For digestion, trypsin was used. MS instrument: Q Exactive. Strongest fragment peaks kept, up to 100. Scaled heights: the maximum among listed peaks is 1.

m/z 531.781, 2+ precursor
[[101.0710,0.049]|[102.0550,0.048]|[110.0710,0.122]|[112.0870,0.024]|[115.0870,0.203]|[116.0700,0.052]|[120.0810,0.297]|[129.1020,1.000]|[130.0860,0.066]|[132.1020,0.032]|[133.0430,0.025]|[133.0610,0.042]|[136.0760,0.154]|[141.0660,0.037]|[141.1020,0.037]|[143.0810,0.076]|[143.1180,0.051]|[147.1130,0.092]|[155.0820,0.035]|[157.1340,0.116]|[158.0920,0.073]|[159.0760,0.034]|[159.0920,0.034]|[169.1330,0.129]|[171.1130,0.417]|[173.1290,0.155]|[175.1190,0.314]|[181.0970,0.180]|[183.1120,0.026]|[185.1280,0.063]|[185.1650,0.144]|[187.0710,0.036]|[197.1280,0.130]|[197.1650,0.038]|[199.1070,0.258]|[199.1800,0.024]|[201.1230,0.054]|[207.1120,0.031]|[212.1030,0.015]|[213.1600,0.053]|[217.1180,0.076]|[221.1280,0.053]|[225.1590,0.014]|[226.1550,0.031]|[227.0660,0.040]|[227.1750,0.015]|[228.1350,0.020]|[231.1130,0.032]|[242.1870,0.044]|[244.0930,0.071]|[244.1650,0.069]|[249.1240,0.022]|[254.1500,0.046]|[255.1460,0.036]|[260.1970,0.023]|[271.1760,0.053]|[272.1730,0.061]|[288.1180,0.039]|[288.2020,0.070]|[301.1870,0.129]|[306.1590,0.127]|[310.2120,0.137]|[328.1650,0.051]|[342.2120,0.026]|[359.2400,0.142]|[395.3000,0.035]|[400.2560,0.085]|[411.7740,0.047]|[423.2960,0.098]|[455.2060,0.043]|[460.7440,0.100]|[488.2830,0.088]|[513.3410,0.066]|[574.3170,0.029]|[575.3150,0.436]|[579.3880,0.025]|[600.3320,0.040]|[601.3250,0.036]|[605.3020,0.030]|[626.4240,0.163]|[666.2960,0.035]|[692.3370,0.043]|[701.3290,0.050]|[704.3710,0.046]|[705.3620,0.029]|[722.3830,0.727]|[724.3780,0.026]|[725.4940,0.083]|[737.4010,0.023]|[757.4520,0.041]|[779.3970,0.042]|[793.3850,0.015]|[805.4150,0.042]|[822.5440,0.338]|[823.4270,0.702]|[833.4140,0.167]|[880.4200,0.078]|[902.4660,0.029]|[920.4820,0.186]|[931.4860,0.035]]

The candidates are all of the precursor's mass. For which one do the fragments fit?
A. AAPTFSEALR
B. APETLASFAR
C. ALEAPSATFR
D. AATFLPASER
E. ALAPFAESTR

Candidate A, AAPTFSEALR. Matched b and y fragment ions: 10 for A, 1 for B, 2 for C, 5 for D and 2 for E.

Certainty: near certain, 99%
Assignments:
y6+: 722.3830
y7+: 823.4270
y5+: 575.3150
y1+: 175.1190
Imm-F: 120.0810
a2+: 115.0870
y8+: 920.4820
y3+: 359.2400
y8++: 460.7440
y4+: 488.2830
b2+: 143.0810
y1-NH3+: 158.0920
y2+: 288.2020
y2-NH3+: 271.1760
Imm-E: 102.0550
y6-H2O+: 704.3710
y7-H2O+: 805.4150
int. SEA: 288.1180
y8-H2O+: 902.4660
y6-NH3+: 705.3620
y3-NH3+: 342.2120
Imm-R-NH3: 112.0870